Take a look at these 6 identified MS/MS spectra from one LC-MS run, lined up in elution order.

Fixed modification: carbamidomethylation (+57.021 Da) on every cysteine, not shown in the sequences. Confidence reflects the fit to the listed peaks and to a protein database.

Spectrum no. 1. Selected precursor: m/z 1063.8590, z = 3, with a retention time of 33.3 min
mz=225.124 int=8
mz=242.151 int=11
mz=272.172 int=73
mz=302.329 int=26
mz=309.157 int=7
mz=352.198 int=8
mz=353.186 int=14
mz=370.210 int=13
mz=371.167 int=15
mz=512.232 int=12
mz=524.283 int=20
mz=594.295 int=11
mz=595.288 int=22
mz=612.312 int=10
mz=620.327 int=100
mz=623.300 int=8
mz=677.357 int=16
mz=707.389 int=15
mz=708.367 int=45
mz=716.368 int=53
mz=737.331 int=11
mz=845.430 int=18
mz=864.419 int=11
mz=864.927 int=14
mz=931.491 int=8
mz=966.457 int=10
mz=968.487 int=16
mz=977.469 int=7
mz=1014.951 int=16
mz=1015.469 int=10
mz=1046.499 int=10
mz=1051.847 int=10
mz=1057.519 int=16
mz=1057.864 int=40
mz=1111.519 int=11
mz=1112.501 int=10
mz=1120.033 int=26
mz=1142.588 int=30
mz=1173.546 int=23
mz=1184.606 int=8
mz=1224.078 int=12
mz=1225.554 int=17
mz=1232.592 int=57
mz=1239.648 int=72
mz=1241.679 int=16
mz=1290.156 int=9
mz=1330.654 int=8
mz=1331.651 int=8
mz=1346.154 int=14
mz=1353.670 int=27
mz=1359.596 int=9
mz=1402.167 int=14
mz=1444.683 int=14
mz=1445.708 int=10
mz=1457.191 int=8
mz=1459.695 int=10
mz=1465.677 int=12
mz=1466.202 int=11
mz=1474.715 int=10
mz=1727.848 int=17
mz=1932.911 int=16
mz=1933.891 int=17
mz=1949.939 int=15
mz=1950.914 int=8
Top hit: QIQQNLPQPHYNPNYNPPNSKPAFEPR picked at isotope +1 [secure]
Modifications: none; Bonds covered: 14 of 26; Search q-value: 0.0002
Assigned peaks:
225.124 → b_2-NH3
242.151 → b_2
272.172 → y_2
309.157 → internal NPP
352.198 → b_3-H2O
353.186 → b_3-NH3
370.210 → b_3
371.167 → internal QQN
524.283 → internal PPNSK
594.295 → b_5-H2O
595.288 → b_5-NH3
612.312 → b_5
620.327 → y_11++
677.357 → y_12++
707.389 → b_6-H2O
708.367 → b_6-NH3
716.368 → y_6
737.331 → internal PQPHYN
864.419 → y_15++
864.927 → y_15++ 13C
931.491 → y_8
966.457 → b_16-H2O++
1015.469 → b_17-NH3++
1057.519 → prec-H2O+++
1057.864 → prec-NH3+++
1111.519 → y_19-NH3++
1120.033 → y_19++
1142.588 → y_10
1184.606 → b_10
1224.078 → y_21-NH3++
1232.592 → y_21++
1239.648 → y_11
1330.654 → b_11-NH3
1331.651 → b_11-NH3 13C
1346.154 → y_23++
1353.670 → y_12
1444.683 → b_12-NH3
1465.677 → y_25-NH3++
1727.848 → y_15
1932.911 → b_16-NH3
1949.939 → b_16

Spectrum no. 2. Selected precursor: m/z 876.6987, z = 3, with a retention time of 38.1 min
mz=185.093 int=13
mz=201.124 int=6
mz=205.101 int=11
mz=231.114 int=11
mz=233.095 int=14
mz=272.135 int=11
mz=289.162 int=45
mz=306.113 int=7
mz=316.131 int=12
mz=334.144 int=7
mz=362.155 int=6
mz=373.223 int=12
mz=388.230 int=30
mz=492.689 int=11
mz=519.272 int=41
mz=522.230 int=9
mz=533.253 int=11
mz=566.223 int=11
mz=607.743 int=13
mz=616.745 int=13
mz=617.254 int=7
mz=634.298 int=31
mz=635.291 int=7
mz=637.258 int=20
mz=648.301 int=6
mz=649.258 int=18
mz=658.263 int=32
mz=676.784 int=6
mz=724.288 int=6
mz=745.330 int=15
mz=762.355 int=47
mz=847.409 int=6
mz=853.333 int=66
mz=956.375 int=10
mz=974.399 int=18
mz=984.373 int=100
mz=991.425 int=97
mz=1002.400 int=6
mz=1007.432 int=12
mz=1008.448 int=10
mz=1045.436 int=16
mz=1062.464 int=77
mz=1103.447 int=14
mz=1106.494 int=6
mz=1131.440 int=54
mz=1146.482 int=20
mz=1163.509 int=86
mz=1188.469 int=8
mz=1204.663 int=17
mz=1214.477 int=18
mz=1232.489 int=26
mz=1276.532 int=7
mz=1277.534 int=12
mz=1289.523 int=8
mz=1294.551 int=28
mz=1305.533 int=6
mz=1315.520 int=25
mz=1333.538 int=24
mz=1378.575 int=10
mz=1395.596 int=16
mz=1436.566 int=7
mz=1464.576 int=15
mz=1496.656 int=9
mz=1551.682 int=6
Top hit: SRYDDSEMFTTMTANDQDMVNR picked at isotope +1 [secure]
Modifications: none; Bonds covered: 16 of 21; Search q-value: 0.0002
Assigned peaks:
205.101 → internal TM-CO
231.114 → internal MV
233.095 → internal TM
272.135 → y_2-NH3
289.162 → y_2
316.131 → internal TTM-H2O
334.144 → internal TTM
388.230 → y_3
492.689 → b_8++
519.272 → y_4
522.230 → b_4
566.223 → b_9++
607.743 → b_10-H2O++
616.745 → b_10++
634.298 → y_5
637.258 → b_5
658.263 → b_11-H2O++
724.288 → b_6
745.330 → y_6-NH3
762.355 → y_6
853.333 → b_7
956.375 → a_8
974.399 → y_8-NH3
984.373 → b_8
991.425 → y_8
1045.436 → y_9-NH3
1062.464 → y_9
1103.447 → a_9
1131.440 → b_9
1146.482 → y_10-NH3
1163.509 → y_10
1214.477 → b_10-H2O
1232.489 → b_10
1276.532 → y_11-H2O
1277.534 → y_11-NH3
1294.551 → y_11
1305.533 → a_11
1315.520 → b_11-H2O
1333.538 → b_11
1378.575 → y_12-NH3
1395.596 → y_12
1464.576 → b_12
1496.656 → y_13

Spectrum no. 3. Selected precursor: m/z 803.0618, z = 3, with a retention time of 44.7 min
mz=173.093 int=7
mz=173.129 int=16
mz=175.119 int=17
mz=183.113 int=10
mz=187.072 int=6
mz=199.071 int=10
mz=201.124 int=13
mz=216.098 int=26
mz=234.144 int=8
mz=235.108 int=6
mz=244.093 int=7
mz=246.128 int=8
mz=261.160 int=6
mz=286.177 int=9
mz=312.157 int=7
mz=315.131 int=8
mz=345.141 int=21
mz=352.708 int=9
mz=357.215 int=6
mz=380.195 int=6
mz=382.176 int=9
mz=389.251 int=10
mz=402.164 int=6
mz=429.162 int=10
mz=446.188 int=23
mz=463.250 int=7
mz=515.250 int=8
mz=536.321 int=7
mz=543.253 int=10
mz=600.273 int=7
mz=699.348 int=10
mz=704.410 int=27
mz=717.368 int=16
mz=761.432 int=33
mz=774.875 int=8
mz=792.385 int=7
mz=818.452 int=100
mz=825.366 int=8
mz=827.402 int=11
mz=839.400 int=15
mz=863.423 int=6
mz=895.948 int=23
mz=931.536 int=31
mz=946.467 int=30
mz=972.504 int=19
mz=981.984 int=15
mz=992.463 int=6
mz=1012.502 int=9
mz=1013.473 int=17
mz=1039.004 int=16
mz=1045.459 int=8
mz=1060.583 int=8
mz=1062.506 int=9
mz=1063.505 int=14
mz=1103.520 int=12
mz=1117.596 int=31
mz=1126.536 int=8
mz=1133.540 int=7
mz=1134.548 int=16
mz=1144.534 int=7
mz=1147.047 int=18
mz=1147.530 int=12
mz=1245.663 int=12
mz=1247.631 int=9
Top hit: LSENATLEDLRAEATEAESAASK picked at isotope +1 [secure]
Modifications: none; Bonds covered: 12 of 22; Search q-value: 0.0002; Taxon: Giardia duodenalis
Assigned peaks:
173.129 → a_2
183.113 → b_2-H2O
201.124 → b_2
234.144 → y_2
286.177 → internal ATL
312.157 → b_3-H2O
315.131 → internal ENA
402.164 → internal SENA
463.250 → y_5
515.250 → b_5
717.368 → y_14++
774.875 → y_15++
792.385 → y_8
839.400 → y_16++
863.423 → b_16-H2O++
895.948 → y_17++
946.467 → y_18++
981.984 → y_19++
1039.004 → y_20++
1103.520 → y_21++
1147.047 → y_22++
1147.530 → y_12-NH3

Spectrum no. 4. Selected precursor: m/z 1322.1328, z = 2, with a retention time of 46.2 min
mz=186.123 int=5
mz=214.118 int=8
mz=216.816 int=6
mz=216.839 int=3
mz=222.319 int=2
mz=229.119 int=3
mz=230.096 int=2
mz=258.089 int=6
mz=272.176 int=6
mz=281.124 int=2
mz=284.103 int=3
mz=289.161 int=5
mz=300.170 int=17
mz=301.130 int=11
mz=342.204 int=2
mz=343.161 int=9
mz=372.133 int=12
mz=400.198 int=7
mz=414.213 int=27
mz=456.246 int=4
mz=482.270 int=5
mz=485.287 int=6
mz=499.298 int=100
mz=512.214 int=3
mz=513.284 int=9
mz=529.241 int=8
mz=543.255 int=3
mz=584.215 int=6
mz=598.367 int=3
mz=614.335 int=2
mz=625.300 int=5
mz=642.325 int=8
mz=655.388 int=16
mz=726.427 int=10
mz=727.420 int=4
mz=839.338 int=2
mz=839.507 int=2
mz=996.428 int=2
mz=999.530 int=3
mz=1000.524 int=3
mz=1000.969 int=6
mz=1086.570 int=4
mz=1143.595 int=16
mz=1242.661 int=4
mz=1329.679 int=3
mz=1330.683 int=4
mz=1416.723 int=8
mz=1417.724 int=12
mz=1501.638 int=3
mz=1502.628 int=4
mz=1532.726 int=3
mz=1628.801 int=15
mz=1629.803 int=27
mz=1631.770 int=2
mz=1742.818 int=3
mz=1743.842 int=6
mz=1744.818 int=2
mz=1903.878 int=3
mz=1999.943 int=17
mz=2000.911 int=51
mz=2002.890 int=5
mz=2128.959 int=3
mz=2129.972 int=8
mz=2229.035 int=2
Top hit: IWNVEPCN(deam)PDSSVGSCLAGVPLNR picked at isotope +1 [probable]
Modifications: deamidation on N8; Bonds covered: 19 of 23; Taxon: Giardia duodenalis
Assigned peaks:
186.123 → internal NV-CO
214.118 → internal NV
229.119 → internal VE
230.096 → internal PC-CO
258.089 → internal PC
272.176 → a_2
289.161 → y_2
300.170 → b_2
301.130 → internal WN
343.161 → internal NVE
400.198 → internal WNV
414.213 → b_3
482.270 → y_4-NH3
485.287 → a_4
499.298 → y_4
513.284 → b_4
529.241 → internal WNVE
598.367 → y_5
625.300 → b_5-NH3
642.325 → b_5
655.388 → y_6
726.427 → y_7
839.507 → y_8
996.428 → b_8-H2O
999.530 → y_9
1000.524 → y_9 13C
1000.969 → y_19++
1086.570 → y_10
1143.595 → y_11
1242.661 → y_12
1329.679 → y_13
1330.683 → y_13 13C
1416.723 → y_14
1417.724 → y_14 13C
1628.801 → y_16
1629.803 → y_16 13C
1743.842 → y_17
1903.878 → y_18
2000.911 → y_19
2129.972 → y_20
2229.035 → y_21

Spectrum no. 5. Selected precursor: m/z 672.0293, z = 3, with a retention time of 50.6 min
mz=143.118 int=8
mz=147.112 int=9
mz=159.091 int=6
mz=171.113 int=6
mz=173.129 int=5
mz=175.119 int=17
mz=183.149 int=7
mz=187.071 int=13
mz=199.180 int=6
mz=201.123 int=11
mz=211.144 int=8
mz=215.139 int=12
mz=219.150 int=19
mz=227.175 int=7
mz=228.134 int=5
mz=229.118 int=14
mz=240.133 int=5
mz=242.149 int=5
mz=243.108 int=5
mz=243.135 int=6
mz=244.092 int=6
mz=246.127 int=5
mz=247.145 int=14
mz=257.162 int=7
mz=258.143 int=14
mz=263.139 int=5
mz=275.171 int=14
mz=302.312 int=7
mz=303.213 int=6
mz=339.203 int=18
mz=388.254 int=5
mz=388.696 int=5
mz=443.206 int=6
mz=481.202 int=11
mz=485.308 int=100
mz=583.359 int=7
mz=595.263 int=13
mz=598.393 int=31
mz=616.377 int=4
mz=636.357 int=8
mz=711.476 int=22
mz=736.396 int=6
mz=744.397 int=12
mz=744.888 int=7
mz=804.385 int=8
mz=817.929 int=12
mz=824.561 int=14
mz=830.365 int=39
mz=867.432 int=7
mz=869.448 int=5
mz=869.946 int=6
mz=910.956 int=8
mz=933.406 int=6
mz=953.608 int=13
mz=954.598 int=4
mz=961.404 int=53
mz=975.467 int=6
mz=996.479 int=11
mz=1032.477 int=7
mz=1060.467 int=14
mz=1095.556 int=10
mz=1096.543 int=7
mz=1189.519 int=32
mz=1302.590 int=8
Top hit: AATDRDAEMVELLIPLQK picked at isotope +1 [secure]
Modifications: none; Bonds covered: 10 of 17; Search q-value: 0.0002
Assigned peaks:
147.112 → y_1
183.149 → internal IP-CO
187.071 → internal DA
199.180 → internal LL-CO
201.123 → internal VE-CO
211.144 → internal IP
215.139 → internal EL-CO
227.175 → internal LL
229.118 → internal VE
242.149 → internal LQ
243.135 → internal EL
257.162 → y_2-H2O
258.143 → y_2-NH3
275.171 → y_2
339.203 → internal PLQ
388.254 → y_3
481.202 → b_9++
485.308 → y_4
583.359 → y_10-H2O++
595.263 → b_11++
598.393 → y_5
711.476 → y_6
824.561 → y_7
830.365 → b_8
869.946 → b_16++
933.406 → a_9
953.608 → y_8
961.404 → b_9
1032.477 → a_10
1060.467 → b_10
1189.519 → b_11
1302.590 → b_12

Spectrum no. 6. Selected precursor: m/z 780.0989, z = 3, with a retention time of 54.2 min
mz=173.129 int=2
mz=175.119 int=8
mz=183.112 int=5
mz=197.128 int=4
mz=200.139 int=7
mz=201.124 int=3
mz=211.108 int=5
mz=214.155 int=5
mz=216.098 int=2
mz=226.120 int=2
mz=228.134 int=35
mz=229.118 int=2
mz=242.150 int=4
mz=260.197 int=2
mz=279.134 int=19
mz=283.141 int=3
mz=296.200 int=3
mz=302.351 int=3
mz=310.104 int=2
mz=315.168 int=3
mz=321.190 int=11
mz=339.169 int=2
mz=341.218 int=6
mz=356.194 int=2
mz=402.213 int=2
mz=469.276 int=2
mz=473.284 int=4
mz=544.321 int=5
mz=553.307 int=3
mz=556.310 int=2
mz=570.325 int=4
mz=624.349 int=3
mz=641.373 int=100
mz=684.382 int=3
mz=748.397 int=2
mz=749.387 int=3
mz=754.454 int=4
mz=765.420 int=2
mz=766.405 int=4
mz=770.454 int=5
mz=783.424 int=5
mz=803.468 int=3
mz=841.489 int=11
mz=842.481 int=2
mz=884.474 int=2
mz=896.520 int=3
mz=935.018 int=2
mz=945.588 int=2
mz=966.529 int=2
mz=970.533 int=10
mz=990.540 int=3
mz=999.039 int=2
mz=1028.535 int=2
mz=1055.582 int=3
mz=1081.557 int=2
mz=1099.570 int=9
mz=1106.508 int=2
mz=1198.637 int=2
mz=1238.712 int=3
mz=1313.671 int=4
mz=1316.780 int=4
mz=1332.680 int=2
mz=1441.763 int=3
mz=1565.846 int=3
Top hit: LNIQTNVIKDVEESIPANLAR picked at isotope +1 [secure]
Modifications: none; Bonds covered: 15 of 20; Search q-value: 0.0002
Assigned peaks:
173.129 → internal SI-CO
175.119 → y_1
183.112 → internal SI-H2O
200.139 → a_2
201.124 → internal SI
211.108 → b_2-NH3
214.155 → internal IQ-CO
216.098 → internal TN
228.134 → b_2
229.118 → internal VE
242.150 → internal IQ
283.141 → internal PAN
315.168 → internal TNV
321.190 → y_6++
341.218 → b_3
356.194 → internal NIQ
469.276 → b_4
473.284 → y_4
544.321 → y_5
570.325 → b_5
624.349 → y_6-NH3
641.373 → y_6
684.382 → b_12++
754.454 → y_7
765.420 → b_7-H2O
766.405 → b_7-NH3
841.489 → y_8
884.474 → y_16++
896.520 → b_8
935.018 → y_17++
970.533 → y_9
999.039 → y_18++
1055.582 → y_19++
1081.557 → y_10-H2O
1099.570 → y_10
1198.637 → y_11
1238.712 → b_11
1313.671 → y_12
1441.763 → y_13

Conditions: Organism of origin: Giardia duodenalis assemblage B. Experimental condition: strain: WBC6; material: trophozoites; genotype: wild type (untransfected); medium: modified TYI-S-33. The proteins were cleaved with trypsin. Data were collected with HCD fragmentation on Q Exactive HF.